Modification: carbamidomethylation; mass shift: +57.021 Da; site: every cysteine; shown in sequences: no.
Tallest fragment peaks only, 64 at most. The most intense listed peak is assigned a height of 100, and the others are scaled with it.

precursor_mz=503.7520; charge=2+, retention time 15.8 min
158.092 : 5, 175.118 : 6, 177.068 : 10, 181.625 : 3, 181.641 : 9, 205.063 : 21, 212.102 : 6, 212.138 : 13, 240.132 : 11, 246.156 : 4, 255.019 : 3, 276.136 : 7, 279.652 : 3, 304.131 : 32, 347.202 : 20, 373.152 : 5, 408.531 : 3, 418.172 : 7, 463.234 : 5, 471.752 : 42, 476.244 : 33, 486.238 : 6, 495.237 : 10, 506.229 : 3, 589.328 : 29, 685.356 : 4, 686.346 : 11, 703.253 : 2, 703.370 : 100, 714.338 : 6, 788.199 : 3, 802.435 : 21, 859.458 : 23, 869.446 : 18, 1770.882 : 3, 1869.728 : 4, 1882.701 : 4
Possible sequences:
1. M[Oxidation]GVNLETAR (very high, 99%)
PTMs: oxidation on M1
Formula: C40H71N13O15S
Matched intensity: 80%
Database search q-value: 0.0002
Protein match: V-type proton ATPase subunit B (VMA2, P16140)
Residues: 215-223
Neutral mass: 1005.489 Da
Peptide ends: one end was not made by the enzyme
Residues whose order the peaks leave open: none
Identified fragments:
ion	m/z
y1-NH3	158.092
y1	175.118
a2	177.068
b2	205.063
b3-CH4SO	240.132
y2	246.156
a3	276.136
b3	304.131
y3	347.202
b4	418.172
parent-CH4SO(2+)	471.752
y4	476.244
parent-NH3(2+)	495.237
y5	589.328
y6-H2O	685.356
y6-NH3	686.346
y6	703.370
y7	802.435
y8	859.458

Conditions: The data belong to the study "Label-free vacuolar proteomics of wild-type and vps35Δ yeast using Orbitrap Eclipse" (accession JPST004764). In terms of species, the sample is from Saccharomyces cerevisiae. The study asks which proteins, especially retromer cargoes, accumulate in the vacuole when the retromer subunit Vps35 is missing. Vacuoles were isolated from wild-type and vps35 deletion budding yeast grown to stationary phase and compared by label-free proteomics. Vacuole isolation from stationary-phase cells; digestion with the Preomics iST kit; label-free DDA on an Orbitrap Eclipse with FAIMS (-45/-65 V); Proteome Discoverer search against UniProt yeast, 1% FDR. Recorded for this sample: strain: BY4741; material: isolated vacuoles; genotype: wild type; time: stationary phase. Peptides were produced with trypsin as the protease. Instrument: Orbitrap Eclipse; fragmentation: HCD.